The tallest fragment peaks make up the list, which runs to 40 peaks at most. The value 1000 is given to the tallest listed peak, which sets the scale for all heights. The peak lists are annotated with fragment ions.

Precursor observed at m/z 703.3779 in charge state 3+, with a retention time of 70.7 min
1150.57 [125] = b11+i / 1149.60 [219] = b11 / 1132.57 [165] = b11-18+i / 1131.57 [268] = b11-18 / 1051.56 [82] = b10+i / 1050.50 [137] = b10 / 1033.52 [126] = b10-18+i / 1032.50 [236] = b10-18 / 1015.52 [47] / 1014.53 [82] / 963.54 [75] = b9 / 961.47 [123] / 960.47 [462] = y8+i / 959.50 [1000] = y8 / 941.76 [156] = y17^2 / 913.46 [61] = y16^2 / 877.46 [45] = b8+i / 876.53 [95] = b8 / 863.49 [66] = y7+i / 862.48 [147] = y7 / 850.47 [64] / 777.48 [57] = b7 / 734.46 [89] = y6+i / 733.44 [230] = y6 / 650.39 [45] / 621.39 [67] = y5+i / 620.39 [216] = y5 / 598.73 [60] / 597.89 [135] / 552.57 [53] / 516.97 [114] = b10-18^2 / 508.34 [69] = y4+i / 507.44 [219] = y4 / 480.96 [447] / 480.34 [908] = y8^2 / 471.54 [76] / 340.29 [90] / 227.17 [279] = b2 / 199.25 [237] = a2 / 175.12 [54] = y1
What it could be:
1. LIGQVHEVSSVPELLNMSR - 99%
PTMs: none
Molecular formula: C91H154N26O29S
Theoretical neutral mass: 2107.1096 Da
Explained intensity: 83%
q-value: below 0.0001
Protein match: Protein furry homolog (Fry, E9Q8I9)
Taxon: Mus musculus

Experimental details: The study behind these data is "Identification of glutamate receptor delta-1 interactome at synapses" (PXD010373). The sample was taken from Mus musculus. Sample conditions: strain: Swiss; material: brain synaptic membrane fraction; time: postnatal day 15; extract: immunoprecipitation, on-bead tryptic digest. Digestion enzyme: trypsin. Fragmentation: HCD; instrument: Orbitrap Fusion Lumos. Fragment masses are of low resolution, good to about 0.5 m/z.